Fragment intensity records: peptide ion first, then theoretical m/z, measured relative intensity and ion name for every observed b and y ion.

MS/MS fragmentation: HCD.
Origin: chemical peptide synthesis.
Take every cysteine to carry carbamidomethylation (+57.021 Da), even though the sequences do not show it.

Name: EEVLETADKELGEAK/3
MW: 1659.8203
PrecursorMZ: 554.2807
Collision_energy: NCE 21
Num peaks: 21
147.113 9 y1
218.150 43 y2
259.092 68 b2
259.153 11 y5^2+
347.193 2 y3
358.161 19 b3
387.721 16 y7^2+
404.214 99 y4
445.235 35 y8^2+
471.245 2 b4
480.753 74 y9^2+
517.298 44 y5
531.277 541 y10^2+
595.799 995 y11^2+
600.288 2 b5
629.314 2 b11^2+
646.341 26 y6
652.341 999 y12^2+
701.875 442 y13^2+
722.346 5 b13^2+
766.396 22 y14^2+

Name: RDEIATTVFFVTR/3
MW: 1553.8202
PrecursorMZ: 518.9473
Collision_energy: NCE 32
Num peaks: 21
175.119 92 y1
257.635 6 b4^2+
261.655 18 y4^2+
272.135 13 b2
276.167 83 y2
293.153 30 b5^2+
335.190 34 y5^2+
343.677 11 b6^2+
375.235 276 y3
401.178 81 b3
514.262 192 b4
522.303 551 y4
585.299 241 b5
669.372 999 y5
686.347 95 b6
768.440 187 y6
787.394 278 b7
869.488 91 y7
886.463 165 b8
970.536 24 y8
1033.531 42 b9

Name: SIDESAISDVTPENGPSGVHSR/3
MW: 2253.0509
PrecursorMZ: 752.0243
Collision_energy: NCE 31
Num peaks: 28
175.119 145 y1
200.109 39 y3^2+
201.123 592 b2
262.151 134 y2
316.150 409 b3
398.707 63 y8^2+
399.210 214 y3
445.193 90 b4
532.225 73 b5
555.300 83 y5
568.776 796 y11^2+
603.262 128 b6
619.300 262 y12^2+
716.346 105 b7
739.385 232 y7
769.863 305 y15^2+
796.406 284 y8
826.405 126 y16^2+
861.924 77 y17^2+
905.440 145 y18^2+
910.449 186 y9
918.405 65 b9
969.961 63 y19^2+
1027.475 224 y20^2+
1136.544 999 y11
1237.592 313 y12
1451.687 55 y14
1538.719 120 y15

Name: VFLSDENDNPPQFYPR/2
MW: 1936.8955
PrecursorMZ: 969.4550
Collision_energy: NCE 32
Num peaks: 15
175.119 90 y1
247.144 378 b2
272.172 330 y2
360.228 54 b3
435.235 131 y3
582.303 125 y4
807.415 273 y6
904.468 999 y7
1018.510 270 y8
1133.537 80 y9
1247.580 166 y10
1376.623 83 y11
1491.650 96 y12
1578.682 140 y13
1691.766 54 y14

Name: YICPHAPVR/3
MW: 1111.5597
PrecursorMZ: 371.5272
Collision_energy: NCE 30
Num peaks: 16
175.119 204 y1
186.124 28 y3^2+
274.187 18 y2
277.155 39 b2
290.172 999 y5^2+
336.152 18 b5^2+
338.698 508 y6^2+
371.240 653 y3
418.713 193 y7^2+
437.185 9 b3
442.277 654 y4
475.255 36 y8^2+
579.336 410 y5
671.297 5 b5
676.389 789 y6
836.420 31 y7

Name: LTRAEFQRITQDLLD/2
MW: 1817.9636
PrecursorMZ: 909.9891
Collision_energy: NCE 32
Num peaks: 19
215.139 34 b2
247.129 67 y2
371.240 67 b3
442.277 17 b4
501.778 67 b8^2+
558.320 19 b9^2+
571.320 92 b5
608.844 18 b10^2+
672.873 35 b11^2+
718.388 31 b6
730.386 999 b12^2+
786.928 157 b13^2+
802.923 25 y13^2+
843.470 306 b14^2+
846.447 50 b7
973.531 22 y8
1248.658 68 y10
1377.701 20 y11
1448.738 37 y12

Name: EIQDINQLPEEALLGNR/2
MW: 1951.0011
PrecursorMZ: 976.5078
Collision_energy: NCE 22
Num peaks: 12
346.183 201 y3
459.267 91 y4
486.219 102 b4
572.352 72 y5
599.304 136 b5
643.389 58 y6
841.405 138 b7
954.489 320 b8
998.527 999 y9
1111.611 330 y10
1239.669 94 y11
1353.712 297 y12

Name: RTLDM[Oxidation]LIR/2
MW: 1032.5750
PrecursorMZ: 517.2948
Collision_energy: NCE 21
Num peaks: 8
175.119 304 y1
373.697 32 b6^2+
430.239 54 b7^2+
486.267 999 b4
548.323 848 y4
746.387 38 b6
859.471 214 b7
877.481 68 y7

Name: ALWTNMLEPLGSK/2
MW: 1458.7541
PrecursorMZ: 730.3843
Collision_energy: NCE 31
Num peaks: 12
147.113 74 y1
185.128 148 b2
234.145 81 y2
291.166 156 y3
371.208 80 b3
501.303 999 y5
630.346 254 y6
743.430 364 y7
874.470 233 y8
988.513 470 y9
1089.561 507 y10
1275.640 140 y11

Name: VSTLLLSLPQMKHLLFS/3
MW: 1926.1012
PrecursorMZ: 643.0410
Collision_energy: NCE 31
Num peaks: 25
106.050 39 y1
187.108 473 b2
253.118 476 y2
288.155 160 b3
366.202 32 y3
401.239 121 b4
479.286 48 y4
502.273 47 y8^2+
514.324 99 b5
550.800 974 y9^2+
607.342 230 y10^2+
616.345 131 y5
650.858 393 y11^2+
707.400 587 y12^2+
744.440 107 y6
763.942 619 y13^2+
820.484 232 y14^2+
871.008 197 y15^2+
875.481 115 y7
914.524 128 y16^2+
1003.539 38 y8
1100.592 999 y9
1213.676 115 y10
1300.708 160 y11
1413.792 30 y12

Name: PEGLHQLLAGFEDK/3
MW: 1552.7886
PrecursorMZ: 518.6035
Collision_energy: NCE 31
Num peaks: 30
147.113 115 y1
227.103 110 b2
262.140 298 y2
267.637 82 b5^2+
284.124 42 b3
331.666 999 b6^2+
333.658 13 y6^2+
388.208 418 b7^2+
391.182 77 y3
397.208 55 b4
444.751 66 b8^2+
480.269 39 b9^2+
508.780 36 b10^2+
534.267 320 b5
538.251 75 y4
579.301 155 y10^2+
595.272 353 y5
646.835 33 b12^2+
662.326 167 b6
664.354 165 y12^2+
666.309 613 y6
728.875 204 y13^2+
775.410 140 b7
779.393 545 y7
888.494 43 b8
892.477 257 y8
959.531 14 b9
1016.552 56 b10
1020.536 74 y9
1163.621 12 b11

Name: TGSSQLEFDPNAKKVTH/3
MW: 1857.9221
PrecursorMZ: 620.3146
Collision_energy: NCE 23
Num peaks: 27
156.077 155 y1
159.076 183 b2
246.108 109 b3
257.124 34 y2
333.140 43 b4
342.214 8 y6^2+
356.193 12 y3
447.761 999 y8^2+
461.199 112 b5
484.288 24 y4
505.275 82 y9^2+
574.283 92 b6
578.809 290 y10^2+
612.383 16 y5
643.330 711 y11^2+
683.420 10 y6
699.872 820 y12^2+
703.326 50 b7
763.902 248 y13^2+
801.910 10 b15^2+
807.418 325 y14^2+
850.394 19 b8
850.934 318 y15^2+
879.444 129 y16^2+
894.516 72 y8
965.421 137 b9
1156.611 15 y10